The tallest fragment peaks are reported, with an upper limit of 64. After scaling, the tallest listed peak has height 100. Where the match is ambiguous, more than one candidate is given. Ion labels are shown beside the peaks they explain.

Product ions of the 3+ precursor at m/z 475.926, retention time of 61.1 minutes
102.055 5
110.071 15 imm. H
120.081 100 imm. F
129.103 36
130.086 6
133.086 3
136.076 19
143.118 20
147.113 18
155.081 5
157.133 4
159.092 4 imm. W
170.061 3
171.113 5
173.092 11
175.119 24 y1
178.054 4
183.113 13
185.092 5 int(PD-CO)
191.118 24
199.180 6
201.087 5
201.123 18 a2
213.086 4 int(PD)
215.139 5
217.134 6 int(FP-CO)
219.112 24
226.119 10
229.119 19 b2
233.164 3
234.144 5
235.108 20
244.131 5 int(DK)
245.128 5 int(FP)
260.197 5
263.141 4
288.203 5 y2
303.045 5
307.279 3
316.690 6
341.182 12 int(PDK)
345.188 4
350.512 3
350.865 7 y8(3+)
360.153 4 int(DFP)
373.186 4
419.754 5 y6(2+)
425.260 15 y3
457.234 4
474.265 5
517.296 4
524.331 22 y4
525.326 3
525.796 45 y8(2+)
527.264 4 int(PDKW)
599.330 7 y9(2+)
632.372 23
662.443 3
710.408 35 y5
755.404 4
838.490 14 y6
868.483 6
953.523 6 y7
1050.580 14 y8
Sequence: IDFPDKWVHLR
Certainty: secure, 99%
Explained intensity: 54%
Bonds covered: 9 of 10
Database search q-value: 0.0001
Observed mass: 1424.756 Da
Residues whose order the peaks leave open: I1-D2

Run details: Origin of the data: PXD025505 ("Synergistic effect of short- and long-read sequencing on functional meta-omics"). Recorded for this sample: organism: human gut metagenome; material: feces; clinical group: healthy; extract: protein fraction from sequential DNA/RNA/protein extraction, in-gel tryptic digest. Proteins were cut into peptides with trypsin. The peptides were measured on Q Exactive HF.